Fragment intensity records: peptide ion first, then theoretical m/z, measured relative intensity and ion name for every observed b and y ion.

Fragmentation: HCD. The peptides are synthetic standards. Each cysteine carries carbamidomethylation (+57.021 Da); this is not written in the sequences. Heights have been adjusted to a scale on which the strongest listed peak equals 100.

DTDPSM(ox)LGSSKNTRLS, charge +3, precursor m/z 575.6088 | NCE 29
106.050 8 y1
217.082 38 b2
332.109 4 b3
475.257 4 y9(2+)
476.283 8 y4
590.326 8 y5
605.316 4 y11(2+)
648.832 15 y12(2+)
697.359 100 y13(2+)
754.872 38 y14(2+)
949.506 4 y9

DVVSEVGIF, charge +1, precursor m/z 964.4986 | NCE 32
215.103 84 b2
314.171 100 b3
401.203 33 b4
435.260 11 y4
530.246 55 b5
629.314 14 b6
686.336 47 b7

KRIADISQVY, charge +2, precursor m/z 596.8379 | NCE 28
182.081 30 y1
281.150 31 y2
285.203 2 b2
349.221 1 b6(2+)
392.737 5 b7(2+)
409.208 2 y3
456.767 84 b8(2+)
469.325 5 b4
496.240 2 y4
506.301 100 b9(2+)
584.352 17 b5
697.436 21 b6
784.468 15 b7
912.526 79 b8
1011.595 16 b9

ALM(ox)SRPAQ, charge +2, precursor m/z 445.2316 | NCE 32
147.076 17 y1
185.128 26 b2
315.166 14 y3
353.171 9 y6(2+)
409.713 7 y7(2+)
471.267 8 y4
558.299 76 y5
575.297 8 b5
705.335 100 y6
743.387 6 b7

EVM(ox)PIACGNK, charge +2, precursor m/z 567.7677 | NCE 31
147.113 5 y1
229.118 7 b2
318.177 5 y3
376.154 8 b3
380.195 12 y7(2+)
453.712 15 y8(2+)
478.208 12 y4
549.245 26 y5
662.329 6 y6
759.382 100 y7
906.417 9 y8
988.423 2 b9

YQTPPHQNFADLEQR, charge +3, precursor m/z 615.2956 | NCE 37
175.119 25 y1
292.129 57 b2
303.178 59 y2
393.177 9 b3
432.220 14 y3
545.304 79 y4
629.302 52 y10(2+)
660.331 34 y5
677.829 35 y11(2+)
726.355 100 y12(2+)
731.368 34 y6
776.879 6 y13(2+)
878.437 26 y7
992.480 61 y8
1120.538 52 y9
1257.597 30 y10
1354.650 53 y11

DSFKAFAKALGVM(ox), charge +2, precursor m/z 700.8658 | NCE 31
166.053 100 y1
203.066 10 b2
265.122 24 y2
322.143 31 y3
350.135 7 b3
435.227 21 y4
478.230 14 b4
483.756 5 b9(2+)
506.264 14 y5
526.302 40 y10(2+)
549.267 45 b5
568.809 5 b11(2+)
599.836 14 y11(2+)
618.343 21 b12(2+)
634.359 21 y6
643.352 17 y12(2+)
696.335 21 b6
705.396 31 y7
767.372 16 b7
852.465 43 y8
895.467 9 b8
923.502 59 y9
966.504 12 b9
1051.597 12 y10
1079.588 17 b10
1136.610 7 b11
1235.678 14 b12

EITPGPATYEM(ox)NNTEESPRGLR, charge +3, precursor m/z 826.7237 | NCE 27
175.119 3 y1
243.134 18 b2
343.209 1 y6(2+)
344.182 7 b3
407.730 3 y7(2+)
472.251 1 y8(2+)
498.256 1 b5
579.797 1 y10(2+)
636.818 1 y11(2+)
710.336 6 y12(2+)
774.857 10 y13(2+)
856.389 15 y14(2+)
906.913 19 y15(2+)
942.431 7 y16(2+)
990.958 25 y17(2+)
1019.468 25 y18(2+)
1059.499 7 b10
1067.995 100 y19(2+)
1118.519 18 y20(2+)

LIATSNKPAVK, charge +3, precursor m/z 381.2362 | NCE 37
147.113 37 y1
207.639 1 y4(2+)
227.175 11 b2
246.181 27 y2
317.218 11 y3
328.708 4 y6(2+)
372.224 10 y7(2+)
414.271 100 y4
422.748 8 y8(2+)
458.267 3 y9(2+)
542.366 11 y5
656.409 8 y6
743.441 17 y7
844.489 5 y8
915.526 2 y9

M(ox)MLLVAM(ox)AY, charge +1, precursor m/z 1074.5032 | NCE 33
253.118 1 y2
279.083 61 b2
392.167 100 b3
400.154 6 y3
471.191 3 y4
505.251 28 b4
604.320 6 b5
675.357 5 b6
822.392 1 b7